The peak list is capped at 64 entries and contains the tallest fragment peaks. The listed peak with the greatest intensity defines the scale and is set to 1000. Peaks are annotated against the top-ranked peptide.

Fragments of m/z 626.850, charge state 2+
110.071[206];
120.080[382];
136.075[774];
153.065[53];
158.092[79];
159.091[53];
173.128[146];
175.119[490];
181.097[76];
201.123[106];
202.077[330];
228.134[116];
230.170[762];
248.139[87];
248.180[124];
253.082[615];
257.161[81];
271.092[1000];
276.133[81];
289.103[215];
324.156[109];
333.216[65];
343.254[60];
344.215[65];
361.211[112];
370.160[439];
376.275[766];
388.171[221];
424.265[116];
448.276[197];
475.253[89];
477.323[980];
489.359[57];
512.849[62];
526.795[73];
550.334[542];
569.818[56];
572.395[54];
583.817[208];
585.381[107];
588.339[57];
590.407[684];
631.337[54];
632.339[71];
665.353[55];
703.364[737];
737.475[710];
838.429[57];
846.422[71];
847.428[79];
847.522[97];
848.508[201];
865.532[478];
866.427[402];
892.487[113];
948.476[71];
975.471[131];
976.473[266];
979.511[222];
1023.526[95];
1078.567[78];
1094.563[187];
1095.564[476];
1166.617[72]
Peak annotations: y1 +R 175.119 | y4 +YLV 550.334 | y7 +NLD 892.487 | b1 +[TMT6plex]-M 361.211 | b2 +N 475.253 | b3 +L 588.339 | b4 +D 703.364 | b5 +Y 866.427 | b6 +L 979.511 | y1-NH3 158.092 | y2-NH3 257.161 | a1 333.216 | a5 838.429 | Y immonium 136.075 | cleaved tag 230.170
Candidate peptides:
1. [TMT6plex]-MNLDYLVR (confidence 50%)
2. [TMT6plex]-MNLDYIVR (confidence 50%)
The I/L forms fit the peaks equally well.
Neutral mass: 1251.685 Da

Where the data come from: The material is from Chryseobacterium sp. P567. Recorded for this sample: strain: WX1; material: cells; time: 24 h; medium: doxycycline degradation medium. The protease here was trypsin. The mass spectrometer used was Orbitrap Exploris 480, with HCD as the fragmentation method.